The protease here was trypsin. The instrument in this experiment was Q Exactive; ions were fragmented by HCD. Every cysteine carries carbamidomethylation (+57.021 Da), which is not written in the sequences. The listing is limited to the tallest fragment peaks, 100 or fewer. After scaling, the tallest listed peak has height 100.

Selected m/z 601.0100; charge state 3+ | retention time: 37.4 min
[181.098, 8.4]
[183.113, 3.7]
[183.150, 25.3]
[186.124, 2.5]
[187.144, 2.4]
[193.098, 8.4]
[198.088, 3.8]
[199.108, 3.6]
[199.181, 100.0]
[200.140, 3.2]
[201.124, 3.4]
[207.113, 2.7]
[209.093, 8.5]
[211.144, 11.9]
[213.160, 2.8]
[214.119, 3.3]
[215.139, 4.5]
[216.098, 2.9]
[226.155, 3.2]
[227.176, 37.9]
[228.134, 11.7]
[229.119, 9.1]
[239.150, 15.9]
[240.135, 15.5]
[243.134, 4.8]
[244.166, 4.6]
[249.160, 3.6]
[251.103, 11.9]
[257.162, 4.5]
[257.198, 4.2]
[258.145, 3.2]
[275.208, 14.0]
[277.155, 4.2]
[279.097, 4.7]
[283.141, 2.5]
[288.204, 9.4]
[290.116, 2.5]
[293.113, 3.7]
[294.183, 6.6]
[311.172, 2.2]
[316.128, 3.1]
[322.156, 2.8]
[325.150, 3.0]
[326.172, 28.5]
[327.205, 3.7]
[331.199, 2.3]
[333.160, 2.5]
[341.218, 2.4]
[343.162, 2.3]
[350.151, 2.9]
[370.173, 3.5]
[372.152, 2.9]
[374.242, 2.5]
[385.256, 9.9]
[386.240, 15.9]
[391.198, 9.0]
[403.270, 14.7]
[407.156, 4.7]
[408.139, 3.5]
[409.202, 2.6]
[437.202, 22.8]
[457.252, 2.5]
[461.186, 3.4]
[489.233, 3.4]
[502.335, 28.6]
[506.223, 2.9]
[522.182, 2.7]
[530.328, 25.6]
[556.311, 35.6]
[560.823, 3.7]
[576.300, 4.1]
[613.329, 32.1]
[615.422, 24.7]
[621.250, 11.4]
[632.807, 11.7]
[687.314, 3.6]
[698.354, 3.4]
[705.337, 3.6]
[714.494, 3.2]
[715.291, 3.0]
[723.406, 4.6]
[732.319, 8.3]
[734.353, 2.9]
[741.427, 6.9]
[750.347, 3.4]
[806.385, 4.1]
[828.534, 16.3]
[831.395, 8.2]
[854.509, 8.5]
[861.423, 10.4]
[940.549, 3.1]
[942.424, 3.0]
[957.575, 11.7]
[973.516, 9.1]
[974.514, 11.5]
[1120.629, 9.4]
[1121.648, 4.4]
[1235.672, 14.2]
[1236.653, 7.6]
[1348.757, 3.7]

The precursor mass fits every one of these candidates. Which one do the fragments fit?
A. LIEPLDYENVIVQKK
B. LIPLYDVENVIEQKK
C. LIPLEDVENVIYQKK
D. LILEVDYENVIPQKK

LIEPLDYENVIVQKK, labeled A.

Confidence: 99%
Interpreted peaks:
275.21 y2
403.27 y3
502.34 y4
615.42 y5
714.49 y6
828.53 y7
957.58 y8
1120.63 y9
560.82 y9++
1235.67 y10
1348.76 y11
723.41 y12++
227.18 b2
257.20 y2-H2O
385.26 y3-H2O
386.24 y3-NH3
940.55 y8-NH3
199.18 a2
325.15 int(ENV-H2O)
326.17 int(PLD)
327.21 int(NVI)
341.22 int(IVQ)
343.16 int(ENV)
407.16 int(YEN)
408.14 int(DYE)
489.23 int(PLDY)
506.22 int(YENV)
522.18 int(DYEN)
732.32 int(PLDYEN)